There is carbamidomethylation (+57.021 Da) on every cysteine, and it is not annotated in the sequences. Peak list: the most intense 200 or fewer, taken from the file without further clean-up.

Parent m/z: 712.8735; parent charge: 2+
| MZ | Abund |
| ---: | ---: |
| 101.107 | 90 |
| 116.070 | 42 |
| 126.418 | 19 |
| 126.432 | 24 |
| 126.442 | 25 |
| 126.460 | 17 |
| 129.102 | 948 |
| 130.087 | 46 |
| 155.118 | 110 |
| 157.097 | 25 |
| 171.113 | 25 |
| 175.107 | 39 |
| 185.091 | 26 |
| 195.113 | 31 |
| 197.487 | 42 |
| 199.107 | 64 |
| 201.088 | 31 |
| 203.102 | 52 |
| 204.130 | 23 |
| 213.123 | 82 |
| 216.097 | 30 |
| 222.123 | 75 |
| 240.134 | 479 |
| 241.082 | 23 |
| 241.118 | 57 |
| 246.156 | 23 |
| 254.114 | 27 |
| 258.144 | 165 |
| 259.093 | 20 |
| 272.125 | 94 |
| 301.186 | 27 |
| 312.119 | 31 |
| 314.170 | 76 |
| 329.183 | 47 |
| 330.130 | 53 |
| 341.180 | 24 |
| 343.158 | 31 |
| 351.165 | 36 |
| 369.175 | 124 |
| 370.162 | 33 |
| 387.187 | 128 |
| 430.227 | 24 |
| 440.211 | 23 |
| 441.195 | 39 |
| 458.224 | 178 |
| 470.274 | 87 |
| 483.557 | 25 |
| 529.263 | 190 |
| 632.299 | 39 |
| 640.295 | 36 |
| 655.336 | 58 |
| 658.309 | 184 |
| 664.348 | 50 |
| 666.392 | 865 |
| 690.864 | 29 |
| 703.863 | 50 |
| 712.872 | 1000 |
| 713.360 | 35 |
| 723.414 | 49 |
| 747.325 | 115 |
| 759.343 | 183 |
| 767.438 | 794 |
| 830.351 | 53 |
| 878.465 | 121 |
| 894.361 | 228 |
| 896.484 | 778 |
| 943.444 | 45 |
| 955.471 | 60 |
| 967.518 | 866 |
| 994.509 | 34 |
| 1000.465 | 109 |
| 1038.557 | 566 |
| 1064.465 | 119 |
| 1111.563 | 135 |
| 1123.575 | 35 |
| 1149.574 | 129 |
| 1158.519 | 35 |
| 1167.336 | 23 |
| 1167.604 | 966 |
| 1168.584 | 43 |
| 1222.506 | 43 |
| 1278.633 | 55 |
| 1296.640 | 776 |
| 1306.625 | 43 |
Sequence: KEEAAETPVRPTP [0.99]
PTMs: none
Formula: C61H101N17O22
Share of listed intensity explained: 75%
Cleavages seen: 10 of 12
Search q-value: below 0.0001
Specificity: one end was not made by the enzyme
Order not shown by the fragments: P8-V9, P11-T12
Matched peaks:
a1: 101.11
y1: 116.07
y2-H2O: 199.11
internal-EA: 201.09
b2-H2O: 240.13
internal-EE-H2O: 241.08
b2-NH3: 241.12
internal-EAA-H2O: 254.11
b2: 258.14
internal-EE: 259.09
internal-EAA: 272.13
internal-EEA-H2O: 312.12
y3: 314.17
internal-EEA: 330.13
b3-H2O: 369.18
b3-NH3: 370.16
b3: 387.19
a4: 430.23
b4-H2O: 440.21
b4-NH3: 441.20
b4: 458.22
y4: 470.27
b5: 529.26
b6-H2O: 640.30
b12^2: 655.34
b6: 658.31
y6: 666.39
precursor-H2O^2: 703.86
precursor^2: 712.87
b7: 759.34
y7: 767.44
y8-H2O: 878.47
y8: 896.48
b9: 955.47
y9: 967.52
y10: 1038.56
b10: 1111.56
y11: 1167.60
y12-H2O: 1278.63
y12: 1296.64

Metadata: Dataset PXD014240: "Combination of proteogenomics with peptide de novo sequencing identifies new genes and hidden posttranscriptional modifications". Sample origin: Sordaria macrospora. For digestion, trypsin was used.